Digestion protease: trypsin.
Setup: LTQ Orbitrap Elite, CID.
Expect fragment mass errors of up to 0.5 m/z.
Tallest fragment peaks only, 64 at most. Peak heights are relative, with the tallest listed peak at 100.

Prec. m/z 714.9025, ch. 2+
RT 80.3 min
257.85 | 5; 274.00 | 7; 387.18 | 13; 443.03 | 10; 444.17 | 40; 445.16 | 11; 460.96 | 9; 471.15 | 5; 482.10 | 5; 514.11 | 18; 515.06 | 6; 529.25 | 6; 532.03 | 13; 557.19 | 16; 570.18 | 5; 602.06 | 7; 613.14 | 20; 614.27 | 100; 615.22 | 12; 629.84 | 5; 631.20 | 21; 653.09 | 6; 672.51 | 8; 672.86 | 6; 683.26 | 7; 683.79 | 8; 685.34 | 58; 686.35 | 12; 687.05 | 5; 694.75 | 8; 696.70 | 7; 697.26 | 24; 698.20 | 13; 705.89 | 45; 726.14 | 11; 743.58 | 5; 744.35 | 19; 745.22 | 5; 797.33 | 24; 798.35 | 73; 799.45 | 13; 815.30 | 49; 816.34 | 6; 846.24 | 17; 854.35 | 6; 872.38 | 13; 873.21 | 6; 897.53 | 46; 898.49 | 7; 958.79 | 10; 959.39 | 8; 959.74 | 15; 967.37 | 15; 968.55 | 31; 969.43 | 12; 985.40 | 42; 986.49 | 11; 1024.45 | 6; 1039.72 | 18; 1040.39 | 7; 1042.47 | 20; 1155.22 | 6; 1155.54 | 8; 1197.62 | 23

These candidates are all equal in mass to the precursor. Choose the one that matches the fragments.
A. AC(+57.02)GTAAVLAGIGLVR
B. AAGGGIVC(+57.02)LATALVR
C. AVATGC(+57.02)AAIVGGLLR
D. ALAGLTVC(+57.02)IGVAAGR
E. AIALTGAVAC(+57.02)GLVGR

Answer: A
b and y ion matches: 20 for A, 8 for B, 6 for C, 1 for D and 5 for E.

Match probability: 0.99
Fragment ions:
274.00 → y2
387.18 → y3
443.03 → b5-H2O
444.17 → y4
445.16 → y4 isotope
460.96 → b5
514.11 → b6-H2O
532.03 → b6
557.19 → y5
613.14 → b7-H2O
614.27 → y6
615.22 → y6 isotope
631.20 → b7
685.34 → y7
686.35 → y7 isotope
705.89 → precursor-H2O++
744.35 → b8
745.22 → b8 isotope
797.33 → b9-H2O
798.35 → y8
799.45 → y8 isotope
815.30 → b9
816.34 → b9 isotope
854.35 → b10-H2O
872.38 → b10
873.21 → b10 isotope
897.53 → y9
898.49 → y9 isotope
967.37 → b11-H2O
968.55 → y10
969.43 → y10 isotope
985.40 → b11
986.49 → b11 isotope
1024.45 → b12-H2O
1042.47 → b12
1155.54 → b13
1197.62 → y13